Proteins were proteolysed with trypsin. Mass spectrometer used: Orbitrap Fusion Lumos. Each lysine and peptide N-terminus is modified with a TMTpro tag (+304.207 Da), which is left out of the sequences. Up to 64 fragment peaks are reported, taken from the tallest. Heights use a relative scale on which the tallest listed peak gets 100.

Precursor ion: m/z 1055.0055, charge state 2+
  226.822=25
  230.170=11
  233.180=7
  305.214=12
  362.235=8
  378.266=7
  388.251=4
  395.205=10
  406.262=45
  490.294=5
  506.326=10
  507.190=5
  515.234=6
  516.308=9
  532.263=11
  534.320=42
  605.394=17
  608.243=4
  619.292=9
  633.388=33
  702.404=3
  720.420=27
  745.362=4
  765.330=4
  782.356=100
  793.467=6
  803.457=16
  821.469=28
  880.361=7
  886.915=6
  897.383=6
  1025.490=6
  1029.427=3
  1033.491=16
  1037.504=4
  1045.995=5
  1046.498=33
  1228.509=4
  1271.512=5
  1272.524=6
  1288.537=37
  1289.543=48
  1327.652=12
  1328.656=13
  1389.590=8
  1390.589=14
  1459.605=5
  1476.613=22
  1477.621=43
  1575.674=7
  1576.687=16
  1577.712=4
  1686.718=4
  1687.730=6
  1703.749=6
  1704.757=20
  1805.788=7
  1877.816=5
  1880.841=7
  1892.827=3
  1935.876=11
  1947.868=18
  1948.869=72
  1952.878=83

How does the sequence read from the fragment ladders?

Charge 2+ and m/z 1055.0055 put the neutral mass of the precursor at 2107.996 Da.

y fragments, read from the C-terminus, starting with one water and one proton (19.018):
y 395.205: +376.187 = a stretch that the mass alone does not identify
y 532.263: +137.058 = H
y 619.292: +87.029 = S
y 782.356: +163.064 = Y
y 897.383: +115.027 = D
y 1288.537: +391.154 = a stretch that the mass alone does not identify
y 1389.590: +101.053 = T
y 1476.613: +87.023 = S
y 1575.674: +99.061 = V
y 1703.749: +128.075 = Q
Whole peptide (MH+) minus the last y ion: 405.25 = T with the terminal +304.21

b ions: N-terminus first, starting mass one proton (1.007):
b1 406.262: +405.255 = T with the terminal +304.21
b2 534.320: +128.058 = Q
b3 633.388: +99.068 = V
b4 720.420: +87.032 = S
b5 821.469: +101.049 = T
b 1327.652: +506.183 = a stretch that the mass alone does not identify

From these steps alone: TQVST{391.154}DYSH{376.187}.

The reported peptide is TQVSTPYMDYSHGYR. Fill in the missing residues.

The gap of 391.154 is PYM, calculated 391.157.
The gap of 376.187 is GYR, calculated 376.186.
The peptide's calculated mass is 2107.996 Da.

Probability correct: 99%
Peak assignments:
  395.205 y3
  532.263 y4
  619.292 y5
  782.356 y6
  897.383 y7
  1288.537 y10
  1389.590 y11
  1476.613 y12
  1575.674 y13
  1703.749 y14
  406.262 b1
  534.320 b2
  633.388 b3
  720.420 b4
  821.469 b5
  1327.652 b9
  515.234 y4-NH3
  765.330 y6-NH3
  880.361 y7-NH3
  1271.512 y10-NH3
  1459.605 y12-NH3
  1686.718 y14-NH3
  516.308 b2-H2O
  702.404 b4-H2O
  803.457 b5-H2O
  378.266 a1
  506.326 a2
  605.394 a3
  793.467 a5
  1045.995 precursor-H2O(2+)
  1046.498 precursor-NH3(2+)
  507.190 int. PYMD
  305.214 cleaved tag
  1272.524 y10-NH3+i
  1289.543 y10+i
  1328.656 b9+i
  1687.730 y14-NH3+i